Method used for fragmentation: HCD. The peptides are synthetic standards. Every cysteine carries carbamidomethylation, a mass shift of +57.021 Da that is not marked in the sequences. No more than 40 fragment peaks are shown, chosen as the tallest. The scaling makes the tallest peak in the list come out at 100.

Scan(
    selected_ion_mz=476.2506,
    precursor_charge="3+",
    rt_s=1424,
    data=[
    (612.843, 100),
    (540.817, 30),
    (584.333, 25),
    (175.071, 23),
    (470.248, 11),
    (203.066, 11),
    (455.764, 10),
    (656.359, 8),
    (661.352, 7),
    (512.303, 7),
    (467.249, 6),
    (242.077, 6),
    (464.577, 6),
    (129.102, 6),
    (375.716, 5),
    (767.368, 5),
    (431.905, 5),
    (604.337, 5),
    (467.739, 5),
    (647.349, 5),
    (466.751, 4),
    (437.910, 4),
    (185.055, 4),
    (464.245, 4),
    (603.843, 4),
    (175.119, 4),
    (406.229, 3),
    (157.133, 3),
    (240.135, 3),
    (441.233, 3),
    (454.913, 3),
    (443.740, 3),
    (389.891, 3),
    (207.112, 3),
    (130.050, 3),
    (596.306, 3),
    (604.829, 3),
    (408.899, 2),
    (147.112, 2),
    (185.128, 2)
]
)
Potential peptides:
- DSGSGLVTRLHER | 99%
Modifications: none; Molecular formula: C58H99N21O21; Theoretical neutral mass: 1425.7324 Da; Mass error: -1.7 ppm; Bond coverage: 8 of 12; Neutral mass: 1425.730 Da; Order not shown by the fragments: T8-E12
Peak annotations: 175.119 is y1 +R, 406.229 is y6(2+), 455.764 is y7(2+) +V, 512.303 is y8(2+) +L, 540.817 is y9(2+) +G, 584.333 is y10(2+) +S, 389.891 is y10(3+), 612.843 is y11(2+) +G, 408.899 is y11(3+), 656.359 is y12(2+) +S, 437.910 is y12(3+), 203.066 is b2 +DS, 603.843 is y11-18(2+), 647.349 is y12-18(2+), 185.055 is b2-18, 242.077 is b3-18, 175.071 is a2, 470.248 is precursor-18(3+)